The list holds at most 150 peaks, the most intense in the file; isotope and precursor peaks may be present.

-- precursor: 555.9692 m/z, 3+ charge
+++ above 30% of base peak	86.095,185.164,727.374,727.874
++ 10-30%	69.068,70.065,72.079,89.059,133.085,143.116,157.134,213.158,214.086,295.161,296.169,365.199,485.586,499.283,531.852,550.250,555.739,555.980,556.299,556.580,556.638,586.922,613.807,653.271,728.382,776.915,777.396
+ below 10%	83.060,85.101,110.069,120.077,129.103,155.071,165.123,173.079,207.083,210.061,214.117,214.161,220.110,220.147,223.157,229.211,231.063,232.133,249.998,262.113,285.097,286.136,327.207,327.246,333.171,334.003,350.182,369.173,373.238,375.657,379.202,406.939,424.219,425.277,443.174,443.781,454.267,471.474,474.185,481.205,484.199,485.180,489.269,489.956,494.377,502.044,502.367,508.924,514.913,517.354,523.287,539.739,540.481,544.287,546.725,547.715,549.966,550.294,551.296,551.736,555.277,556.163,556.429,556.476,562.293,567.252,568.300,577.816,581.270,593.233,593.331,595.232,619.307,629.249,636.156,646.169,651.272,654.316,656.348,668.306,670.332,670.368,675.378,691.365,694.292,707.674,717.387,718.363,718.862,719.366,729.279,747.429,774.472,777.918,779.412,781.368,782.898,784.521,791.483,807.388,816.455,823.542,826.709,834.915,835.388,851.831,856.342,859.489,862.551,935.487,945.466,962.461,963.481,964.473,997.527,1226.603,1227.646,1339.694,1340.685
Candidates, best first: unassigned

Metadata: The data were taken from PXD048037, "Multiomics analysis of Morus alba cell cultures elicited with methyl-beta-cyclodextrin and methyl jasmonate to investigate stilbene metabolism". The sample analysed here came from Morus alba. The proteins had been digested by trypsin. Run on 6550 iFunnel Q-TOF LC/MS, fragmented with CID.